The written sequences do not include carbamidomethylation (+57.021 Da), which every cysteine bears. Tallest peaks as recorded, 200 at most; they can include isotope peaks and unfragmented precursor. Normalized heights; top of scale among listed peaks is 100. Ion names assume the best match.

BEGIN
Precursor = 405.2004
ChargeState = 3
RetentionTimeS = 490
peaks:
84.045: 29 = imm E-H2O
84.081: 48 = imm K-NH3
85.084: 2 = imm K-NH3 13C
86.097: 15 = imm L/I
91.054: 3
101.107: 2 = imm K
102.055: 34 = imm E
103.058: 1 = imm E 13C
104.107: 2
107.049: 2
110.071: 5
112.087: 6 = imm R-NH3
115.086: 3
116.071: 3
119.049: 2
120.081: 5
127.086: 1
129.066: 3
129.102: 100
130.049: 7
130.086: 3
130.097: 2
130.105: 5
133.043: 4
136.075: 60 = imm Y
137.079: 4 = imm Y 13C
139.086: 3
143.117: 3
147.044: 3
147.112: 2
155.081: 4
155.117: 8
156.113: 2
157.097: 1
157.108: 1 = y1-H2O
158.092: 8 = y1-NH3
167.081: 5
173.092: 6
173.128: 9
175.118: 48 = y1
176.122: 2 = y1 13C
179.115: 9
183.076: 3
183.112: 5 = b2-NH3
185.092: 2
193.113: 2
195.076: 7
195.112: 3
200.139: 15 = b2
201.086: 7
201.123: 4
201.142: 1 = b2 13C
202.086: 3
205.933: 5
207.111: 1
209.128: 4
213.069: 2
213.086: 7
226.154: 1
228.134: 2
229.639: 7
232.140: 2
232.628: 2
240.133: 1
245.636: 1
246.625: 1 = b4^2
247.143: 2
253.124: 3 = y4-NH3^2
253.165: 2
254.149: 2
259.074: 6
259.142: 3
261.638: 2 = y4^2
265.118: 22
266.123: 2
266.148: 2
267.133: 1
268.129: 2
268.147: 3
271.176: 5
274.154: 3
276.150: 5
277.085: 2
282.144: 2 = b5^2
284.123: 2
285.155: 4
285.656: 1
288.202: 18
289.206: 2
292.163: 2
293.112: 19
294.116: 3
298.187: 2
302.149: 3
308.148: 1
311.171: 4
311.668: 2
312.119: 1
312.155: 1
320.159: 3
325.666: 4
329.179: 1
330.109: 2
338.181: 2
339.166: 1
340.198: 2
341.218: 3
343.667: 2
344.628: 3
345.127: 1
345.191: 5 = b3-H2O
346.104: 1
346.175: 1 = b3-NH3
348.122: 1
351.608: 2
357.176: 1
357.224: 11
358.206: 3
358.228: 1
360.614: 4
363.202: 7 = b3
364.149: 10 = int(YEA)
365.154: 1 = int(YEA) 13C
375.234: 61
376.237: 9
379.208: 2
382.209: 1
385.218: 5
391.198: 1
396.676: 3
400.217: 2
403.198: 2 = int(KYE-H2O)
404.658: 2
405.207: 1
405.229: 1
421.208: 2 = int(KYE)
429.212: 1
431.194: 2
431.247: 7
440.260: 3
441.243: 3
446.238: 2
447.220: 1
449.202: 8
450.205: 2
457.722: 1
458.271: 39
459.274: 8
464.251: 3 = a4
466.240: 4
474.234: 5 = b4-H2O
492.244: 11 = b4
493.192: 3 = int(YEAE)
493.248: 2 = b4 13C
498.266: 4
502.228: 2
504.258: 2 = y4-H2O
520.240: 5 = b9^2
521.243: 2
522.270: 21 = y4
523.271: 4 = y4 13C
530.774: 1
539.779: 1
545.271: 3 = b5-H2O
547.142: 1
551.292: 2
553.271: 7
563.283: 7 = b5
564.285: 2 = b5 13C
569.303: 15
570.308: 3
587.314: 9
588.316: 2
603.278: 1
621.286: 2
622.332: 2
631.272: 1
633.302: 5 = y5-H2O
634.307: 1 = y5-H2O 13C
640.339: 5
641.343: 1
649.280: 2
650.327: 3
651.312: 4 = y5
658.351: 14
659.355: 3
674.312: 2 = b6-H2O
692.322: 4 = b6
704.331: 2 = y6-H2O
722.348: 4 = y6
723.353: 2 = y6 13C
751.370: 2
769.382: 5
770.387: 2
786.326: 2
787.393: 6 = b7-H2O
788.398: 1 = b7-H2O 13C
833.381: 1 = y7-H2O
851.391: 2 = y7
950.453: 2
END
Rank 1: AKYEAELAM[Dioxidation]R, 0.85
Monoisotopic mass: 1212.5809 Da
Mass error: -1.2 ppm
Precursor neutral mass: 1212.579 Da
Residues whose order the peaks leave open: A1-K2, L7-M9

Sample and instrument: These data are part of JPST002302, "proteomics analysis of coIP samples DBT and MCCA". Sampled organism(s): Mus musculus. Recorded for this sample: treatment: anti-MCCA antibody pull-down. Cleaved with trypsin. Recorded with HCD fragmentation (instrument: Q Exactive).